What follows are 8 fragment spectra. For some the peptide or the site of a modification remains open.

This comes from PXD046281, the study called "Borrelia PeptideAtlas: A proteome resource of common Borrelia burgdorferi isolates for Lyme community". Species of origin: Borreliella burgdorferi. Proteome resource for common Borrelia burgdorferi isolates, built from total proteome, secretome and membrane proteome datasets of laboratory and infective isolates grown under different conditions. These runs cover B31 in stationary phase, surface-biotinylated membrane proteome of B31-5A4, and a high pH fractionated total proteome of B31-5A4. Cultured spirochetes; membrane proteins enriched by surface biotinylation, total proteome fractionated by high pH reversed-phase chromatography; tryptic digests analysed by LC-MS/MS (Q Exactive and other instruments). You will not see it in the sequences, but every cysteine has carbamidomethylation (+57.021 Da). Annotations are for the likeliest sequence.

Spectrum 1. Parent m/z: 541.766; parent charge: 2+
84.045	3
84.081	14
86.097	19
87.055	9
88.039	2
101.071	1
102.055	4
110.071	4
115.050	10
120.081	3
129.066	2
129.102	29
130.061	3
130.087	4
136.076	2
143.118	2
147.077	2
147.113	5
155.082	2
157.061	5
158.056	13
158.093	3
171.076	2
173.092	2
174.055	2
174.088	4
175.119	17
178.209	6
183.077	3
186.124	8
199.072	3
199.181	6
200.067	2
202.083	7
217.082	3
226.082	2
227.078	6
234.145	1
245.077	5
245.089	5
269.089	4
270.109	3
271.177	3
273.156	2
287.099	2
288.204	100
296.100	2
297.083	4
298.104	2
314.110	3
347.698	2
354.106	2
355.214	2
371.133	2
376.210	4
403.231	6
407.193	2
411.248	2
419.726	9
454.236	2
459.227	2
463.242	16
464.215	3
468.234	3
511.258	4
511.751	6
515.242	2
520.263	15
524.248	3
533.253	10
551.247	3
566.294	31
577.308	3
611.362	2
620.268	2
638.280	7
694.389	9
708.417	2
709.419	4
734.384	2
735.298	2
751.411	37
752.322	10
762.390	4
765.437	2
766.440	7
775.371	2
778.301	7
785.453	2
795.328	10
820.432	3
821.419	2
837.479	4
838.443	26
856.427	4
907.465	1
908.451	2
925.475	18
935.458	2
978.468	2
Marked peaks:
ion	m/z
imm. K-NH3	84.081
imm. L/I	86.097
imm. D	88.039
imm. Y	136.076
y1-NH3	158.093
y1	175.119
int. GK	186.124
a2	217.082
b2	245.077
y2-NH3	271.177
int. SGK	273.156
y2	288.204
y5(2+)	347.698
y6(2+)	376.210
y3	403.231
int. KYD	407.193
y7(2+)	419.726
y8-H2O(2+)	454.236
y8(2+)	463.242
int. GKYD	464.215
p-NH3(2+)	533.253
y4	566.294
y5	694.389
y6-NH3	734.384
y6	751.411
y7-H2O	820.432
y7-NH3	821.419
y7	838.443
y8-H2O	907.465
y8-NH3	908.451
y8	925.475
Call: (ac)-N(deam)SSGKYDLR
Reliability: uncertain
Other contenders: (ac)-NSSGKYDLR with an M+1 precursor (outside chance)
Deamidation and a 13C precursor both add about 1 Da.
Measured neutral mass: 1081.517 Da

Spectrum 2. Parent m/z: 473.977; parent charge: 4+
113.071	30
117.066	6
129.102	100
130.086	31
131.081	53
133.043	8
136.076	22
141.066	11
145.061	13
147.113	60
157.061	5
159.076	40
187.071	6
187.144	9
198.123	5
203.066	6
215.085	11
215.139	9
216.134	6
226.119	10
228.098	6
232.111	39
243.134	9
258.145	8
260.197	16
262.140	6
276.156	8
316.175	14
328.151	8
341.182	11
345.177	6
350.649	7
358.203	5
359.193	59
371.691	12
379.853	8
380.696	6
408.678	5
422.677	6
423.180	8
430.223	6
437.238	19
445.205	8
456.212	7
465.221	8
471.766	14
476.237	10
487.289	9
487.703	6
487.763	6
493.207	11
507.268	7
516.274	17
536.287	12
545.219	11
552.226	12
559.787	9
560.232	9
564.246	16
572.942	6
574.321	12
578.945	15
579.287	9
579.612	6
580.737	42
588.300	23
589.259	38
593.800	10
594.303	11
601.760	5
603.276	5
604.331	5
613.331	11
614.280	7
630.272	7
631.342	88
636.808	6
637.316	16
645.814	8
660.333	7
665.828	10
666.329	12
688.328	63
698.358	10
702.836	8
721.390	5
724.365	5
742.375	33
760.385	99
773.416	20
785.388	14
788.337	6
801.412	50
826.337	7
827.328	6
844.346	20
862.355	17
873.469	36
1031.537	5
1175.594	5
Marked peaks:
ion	m/z
int. GS-CO	117.066
y1-H2O	129.102
y1-NH3	130.086
a2	131.081
b2-H2O	141.066
int. GS	145.061
y1	147.113
b2	159.076
int. EG	187.071
int. TL-CO	187.144
int. SK-H2O	198.123
int. SD	203.066
int. TL	215.139
int. SK	216.134
b3-H2O	228.098
int. LE	243.134
y2	262.140
y6(2+)	316.175
y3-H2O	341.182
b7-H2O(2+)	350.649
y3	359.193
y7-H2O(2+)	371.691
y7(2+)	380.696
b9-H2O(2+)	422.677
y8(2+)	437.238
int. SDKN	445.205
y4	487.289
y9(2+)	487.763
y10-H2O(2+)	507.268
y10(2+)	516.274
y11(2+)	559.787
y5	574.321
y17(3+)	578.945
y17(3+) M+1	579.287
y17(3+) M+2	579.612
y12(2+)	588.300
b6	603.276
y6-H2O	613.331
y6	631.342
y13-H2O(2+)	636.808
y13(2+)	645.814
y14(2+)	702.836
y7-H2O	742.375
y7	760.385
b9-H2O	844.346
b9	862.355
y8	873.469
y10	1031.537
y12	1175.594
Call: GTSDKNN(deam)GSGTLEGSKPDK
Reliability: secure
Other contenders: none
Molecular formula: C75H125N23O34 | Matched intensity: 59% | Measured neutral mass: 1891.879 Da

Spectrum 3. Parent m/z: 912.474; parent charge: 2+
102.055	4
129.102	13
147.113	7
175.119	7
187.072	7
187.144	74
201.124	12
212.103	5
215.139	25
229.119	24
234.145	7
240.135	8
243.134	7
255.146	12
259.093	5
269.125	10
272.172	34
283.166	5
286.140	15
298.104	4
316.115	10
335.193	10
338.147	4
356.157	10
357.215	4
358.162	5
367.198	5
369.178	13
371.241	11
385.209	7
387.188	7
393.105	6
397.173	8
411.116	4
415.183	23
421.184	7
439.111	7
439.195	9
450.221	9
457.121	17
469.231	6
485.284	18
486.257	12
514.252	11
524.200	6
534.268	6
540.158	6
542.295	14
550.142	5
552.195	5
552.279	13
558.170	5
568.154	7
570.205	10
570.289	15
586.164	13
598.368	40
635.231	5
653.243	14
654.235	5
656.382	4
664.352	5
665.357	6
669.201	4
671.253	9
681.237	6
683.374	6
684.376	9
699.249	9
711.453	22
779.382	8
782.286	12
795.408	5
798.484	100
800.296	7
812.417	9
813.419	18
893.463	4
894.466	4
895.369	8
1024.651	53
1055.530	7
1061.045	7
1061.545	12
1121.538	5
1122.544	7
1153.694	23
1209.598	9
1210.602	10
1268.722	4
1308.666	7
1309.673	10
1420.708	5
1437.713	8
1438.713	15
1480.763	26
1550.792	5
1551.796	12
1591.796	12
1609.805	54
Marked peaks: no assignments
Call: no reliable match
Measured neutral mass: 1822.933 Da

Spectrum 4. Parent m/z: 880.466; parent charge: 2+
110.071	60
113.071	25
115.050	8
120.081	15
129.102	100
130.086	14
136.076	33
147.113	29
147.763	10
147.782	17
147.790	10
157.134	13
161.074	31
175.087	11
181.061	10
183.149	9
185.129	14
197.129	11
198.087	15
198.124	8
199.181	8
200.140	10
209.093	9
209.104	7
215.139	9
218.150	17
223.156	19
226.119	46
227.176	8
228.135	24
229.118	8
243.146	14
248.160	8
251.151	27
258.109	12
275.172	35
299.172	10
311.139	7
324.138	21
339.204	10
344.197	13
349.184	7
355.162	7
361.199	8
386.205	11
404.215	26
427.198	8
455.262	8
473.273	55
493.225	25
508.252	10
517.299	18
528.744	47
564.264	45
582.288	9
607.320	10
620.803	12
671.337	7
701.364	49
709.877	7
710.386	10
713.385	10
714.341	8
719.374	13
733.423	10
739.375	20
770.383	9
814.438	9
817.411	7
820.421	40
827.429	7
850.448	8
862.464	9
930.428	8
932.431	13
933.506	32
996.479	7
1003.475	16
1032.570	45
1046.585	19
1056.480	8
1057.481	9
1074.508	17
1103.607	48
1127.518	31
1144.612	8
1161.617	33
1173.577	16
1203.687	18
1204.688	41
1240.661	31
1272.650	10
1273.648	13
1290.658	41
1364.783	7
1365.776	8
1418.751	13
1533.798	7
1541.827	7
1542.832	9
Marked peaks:
ion	m/z
y1-H2O	129.102
y1-NH3	130.086
y1	147.113
y2-H2O	200.140
y2	218.150
int. EGA	258.109
y3	275.172
y4-H2O	386.205
y4	404.215
y5	517.299
y6-H2O	701.364
y12(2+)	709.877
y12(2+) M+1	710.386
y6	719.374
y7	820.421
y8	933.506
y9	1046.585
y10	1161.617
y11-H2O	1272.650
y11-H2O M+1	1273.648
y11	1290.658
y12	1418.751
Call: (ac)-ALN(deam)KEDILTW(ox)LEGAK
Reliability: probable
Other contenders: (ac)-ALNKEDILTW(ox)LEGAK with an M+1 precursor (outside chance)
Deamidation and a 13C precursor both add about 1 Da.
Molecular formula: C79H126N18O27 | Matched intensity: 31% | Measured neutral mass: 1758.917 Da

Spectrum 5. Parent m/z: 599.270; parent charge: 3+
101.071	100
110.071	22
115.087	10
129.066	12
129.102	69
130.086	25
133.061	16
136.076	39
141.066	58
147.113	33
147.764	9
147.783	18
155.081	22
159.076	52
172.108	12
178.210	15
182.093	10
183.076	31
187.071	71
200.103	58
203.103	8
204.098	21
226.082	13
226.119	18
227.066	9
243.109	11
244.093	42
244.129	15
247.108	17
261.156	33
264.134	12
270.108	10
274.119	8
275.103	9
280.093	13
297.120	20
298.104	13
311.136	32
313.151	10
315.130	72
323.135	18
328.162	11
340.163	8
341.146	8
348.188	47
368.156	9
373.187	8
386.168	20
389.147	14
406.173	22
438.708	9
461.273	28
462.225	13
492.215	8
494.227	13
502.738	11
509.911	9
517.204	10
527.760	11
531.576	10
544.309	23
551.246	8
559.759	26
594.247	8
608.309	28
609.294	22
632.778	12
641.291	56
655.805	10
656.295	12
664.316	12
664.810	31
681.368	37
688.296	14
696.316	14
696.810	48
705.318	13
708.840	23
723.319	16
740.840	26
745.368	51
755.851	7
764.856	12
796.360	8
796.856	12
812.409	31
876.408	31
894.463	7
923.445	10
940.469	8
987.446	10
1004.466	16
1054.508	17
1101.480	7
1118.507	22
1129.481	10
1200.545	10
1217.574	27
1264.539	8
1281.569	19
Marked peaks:
ion	m/z
imm. Q	101.071
imm. H	110.071
y1-H2O	129.102
y1-NH3	130.086
imm. Y	136.076
y1	147.113
a2	159.076
int. QA-CO	172.108
b2	187.071
int. QA	200.103
int. NQ	243.109
int. DQ	244.093
y2-NH3	244.129
y2	261.156
b3-H2O	297.120
b3-NH3	298.104
b3	315.130
int. QAQ	328.162
y3	348.188
b4-H2O	368.156
y6(2+)	373.187
b4	386.168
int. QYN	406.173
y7(2+)	438.708
y4	461.273
y8-NH3(2+)	494.227
y8(2+)	502.738
y9-CH4SO(2+)	527.760
y5-CH4SO	544.309
y9-NH3(2+)	551.246
y9(2+)	559.759
b10(2+)	594.247
y5	608.309
y10-CH4SO(2+)	609.294
y10-NH3(2+)	632.778
y10(2+)	641.291
y6-CH4SO	681.368
y11-H2O(2+)	696.316
y11-NH3(2+)	696.810
y11(2+)	705.318
y12-CH4SO(2+)	708.840
y12(2+)	740.840
y6	745.368
y13-NH3(2+)	796.360
y13-NH3(2+) M+1	796.856
y7-CH4SO	812.409
y7	876.408
y8-CH4SO	940.469
y8-NH3	987.446
y8	1004.466
y9-CH4SO	1054.508
y9-NH3	1101.480
y9	1118.507
y10-CH4SO	1217.574
y10-NH3	1264.539
y10	1281.569
Call: ADQAQYNQMHM(ox)LSNK with an M+1 precursor
Reliability: secure
Other contenders: none
Molecular formula: C73H115N23O26S2 | Matched intensity: 70% | Measured neutral mass: 1794.788 Da (M+1 peak)

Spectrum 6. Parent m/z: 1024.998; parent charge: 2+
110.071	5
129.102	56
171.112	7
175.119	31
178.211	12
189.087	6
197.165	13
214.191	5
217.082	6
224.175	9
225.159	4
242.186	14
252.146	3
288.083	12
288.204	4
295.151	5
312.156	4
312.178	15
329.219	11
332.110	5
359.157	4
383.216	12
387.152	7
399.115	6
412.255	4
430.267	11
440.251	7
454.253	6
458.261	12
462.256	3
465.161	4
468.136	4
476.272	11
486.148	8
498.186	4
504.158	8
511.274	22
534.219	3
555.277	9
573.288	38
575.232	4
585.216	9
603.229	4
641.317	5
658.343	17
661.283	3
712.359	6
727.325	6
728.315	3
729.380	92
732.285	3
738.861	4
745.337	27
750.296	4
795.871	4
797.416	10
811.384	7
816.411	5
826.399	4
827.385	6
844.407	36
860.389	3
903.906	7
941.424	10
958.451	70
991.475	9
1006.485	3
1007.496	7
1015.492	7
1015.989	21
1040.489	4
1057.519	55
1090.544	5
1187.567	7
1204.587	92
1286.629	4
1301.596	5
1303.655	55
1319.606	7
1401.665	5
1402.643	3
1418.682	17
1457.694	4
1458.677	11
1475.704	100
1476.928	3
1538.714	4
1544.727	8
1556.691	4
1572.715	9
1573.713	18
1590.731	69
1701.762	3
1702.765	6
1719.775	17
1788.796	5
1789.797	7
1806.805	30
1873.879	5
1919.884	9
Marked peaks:
ion	m/z
imm. H	110.071
y1	175.119
int. SE-CO	189.087
a2	214.191
int. SE	217.082
b2-H2O	224.175
b2-NH3	225.159
b2	242.186
int. N(deam)GD	288.083
y2-NH3	295.151
y2	312.178
b3	329.219
int. SEN(deam)	332.110
y3	383.216
int. N(deam)GDV	387.152
a4	430.267
b4-H2O	440.251
y4	454.253
b4	458.261
y5	511.274
b5-H2O	555.277
b5	573.288
y6-NH3	641.317
y6	658.343
y7-NH3	712.359
b7-H2O	727.325
b7-NH3	728.315
y7	729.380
b7	745.337
y15(2+)	795.871
a8	816.411
b8-H2O	826.399
b8-NH3	827.385
b8	844.407
y16(2+)	860.389
y17(2+)	903.906
y9-NH3	941.424
y9	958.451
b9	991.475
p-H2O(2+)	1015.492
p-NH3(2+)	1015.989
y10-NH3	1040.489
y10	1057.519
b10	1090.544
b11-NH3	1187.567
b11	1204.587
y12-NH3	1286.629
b12-H2O	1301.596
y12	1303.655
b12	1319.606
y13-NH3	1401.665
y13	1418.682
y14-H2O	1457.694
y14-NH3	1458.677
y14	1475.704
y15-H2O	1572.715
y15-NH3	1573.713
y15	1590.731
y16-H2O	1701.762
y16-H2O M+1	1702.765
y16	1719.775
y17-H2O	1788.796
y17-H2O M+1	1789.797
y17	1806.805
b18	1873.879
y18	1919.884
Call: KLSEN(deam)GDVFVNDAFGAAHR with an M+1 precursor
Reliability: secure
Other contenders: none
Molecular formula: C89H134N26O30 | Matched intensity: 83% | Measured neutral mass: 2047.981 Da (M+1 peak)

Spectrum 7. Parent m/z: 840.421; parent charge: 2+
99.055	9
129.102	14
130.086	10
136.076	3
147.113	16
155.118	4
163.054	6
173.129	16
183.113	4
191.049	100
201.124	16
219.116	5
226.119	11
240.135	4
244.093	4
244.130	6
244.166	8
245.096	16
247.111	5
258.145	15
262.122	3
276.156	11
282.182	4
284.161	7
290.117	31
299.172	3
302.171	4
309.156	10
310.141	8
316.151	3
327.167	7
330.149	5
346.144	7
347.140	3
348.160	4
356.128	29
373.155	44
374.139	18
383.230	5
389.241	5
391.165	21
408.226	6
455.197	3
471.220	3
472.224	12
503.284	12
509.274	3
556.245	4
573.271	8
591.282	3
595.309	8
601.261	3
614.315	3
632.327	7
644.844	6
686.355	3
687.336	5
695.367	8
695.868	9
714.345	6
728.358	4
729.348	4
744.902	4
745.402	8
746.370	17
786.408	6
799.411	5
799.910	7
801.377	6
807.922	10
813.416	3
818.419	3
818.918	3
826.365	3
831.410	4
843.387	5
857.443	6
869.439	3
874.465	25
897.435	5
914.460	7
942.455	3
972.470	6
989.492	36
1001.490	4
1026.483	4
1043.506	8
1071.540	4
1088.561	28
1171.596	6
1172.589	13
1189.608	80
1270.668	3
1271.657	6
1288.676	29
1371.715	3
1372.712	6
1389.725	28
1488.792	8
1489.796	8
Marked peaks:
ion	m/z
y1-H2O	129.102
y1-NH3	130.086
y1	147.113
int. VT-CO	173.129
int. VT-H2O	183.113
int. VT	201.124
int. NE	244.093
int. DK	244.130
y2-H2O	258.145
y2	276.156
int. TVT-H2O	284.161
int. TVT	302.171
int. TVD	316.151
y3	389.241
int. NENL	471.220
y4	503.284
y10(2+)	595.309
y5-H2O	614.315
y5	632.327
y11(2+)	644.844
y12-H2O(2+)	686.355
y12(2+)	695.367
y12(2+) M+1	695.868
y6-H2O	728.358
y6-NH3	729.348
y13(2+)	744.902
y13(2+) M+1	745.402
y6	746.370
y7-NH3	857.443
y7	874.465
b8-H2O	914.460
y8-NH3	972.470
y8	989.492
y9-NH3	1071.540
y9	1088.561
y10-H2O	1171.596
y10-NH3	1172.589
y10	1189.608
y11-H2O	1270.668
y11-NH3	1271.657
y11	1288.676
y12-H2O	1371.715
y12-H2O M+1	1372.712
y12	1389.725
y13	1488.792
y13 M+1	1489.796
Call: (ac)-M(ox)VTVTVDKNENLEK with an M+2 precursor
Reliability: probable
Other contenders: none
Molecular formula: C70H120N18O27S | Matched intensity: 51% | Measured neutral mass: 1678.827 Da (M+2 peak)

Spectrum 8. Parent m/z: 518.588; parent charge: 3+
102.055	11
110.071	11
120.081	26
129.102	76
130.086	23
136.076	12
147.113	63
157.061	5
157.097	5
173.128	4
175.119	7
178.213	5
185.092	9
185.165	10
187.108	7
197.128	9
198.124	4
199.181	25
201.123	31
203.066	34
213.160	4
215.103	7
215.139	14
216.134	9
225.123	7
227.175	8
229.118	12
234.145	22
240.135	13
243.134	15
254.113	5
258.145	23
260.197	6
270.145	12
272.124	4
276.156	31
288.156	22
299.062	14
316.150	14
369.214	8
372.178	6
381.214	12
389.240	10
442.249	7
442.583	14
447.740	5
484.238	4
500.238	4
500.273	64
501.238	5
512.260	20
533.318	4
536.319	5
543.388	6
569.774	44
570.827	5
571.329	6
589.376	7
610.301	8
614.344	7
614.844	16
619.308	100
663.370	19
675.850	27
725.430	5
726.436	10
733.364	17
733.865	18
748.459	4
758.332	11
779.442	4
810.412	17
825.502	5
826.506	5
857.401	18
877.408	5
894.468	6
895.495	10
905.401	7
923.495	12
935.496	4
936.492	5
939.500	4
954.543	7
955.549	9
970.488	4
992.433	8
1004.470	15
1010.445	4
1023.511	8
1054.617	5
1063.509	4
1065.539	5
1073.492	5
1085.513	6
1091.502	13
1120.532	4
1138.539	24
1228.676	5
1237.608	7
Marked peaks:
ion	m/z
imm. E	102.055
imm. F	120.081
y1-H2O	129.102
y1-NH3	130.086
y1	147.113
b2	203.066
y2-H2O	216.134
y2	234.145
a3	288.156
b3	316.150
y3	381.214
y7(2+)	447.740
y8(2+)	512.260
y9(2+)	569.774
y10-H2O(2+)	610.301
y10(2+)	619.308
y11(2+)	675.850
y12(2+)	733.364
y12(2+) M+1	733.865
y6	779.442
y7	894.468
y8	1023.511
y9-H2O	1120.532
y9	1138.539
y10	1237.608
Call: SN(deam)LVDEDRIEFSK with an M+1 precursor
Reliability: secure
Other contenders: none
Molecular formula: C66H105N17O26 | Matched intensity: 45% | Measured neutral mass: 1552.742 Da (M+1 peak)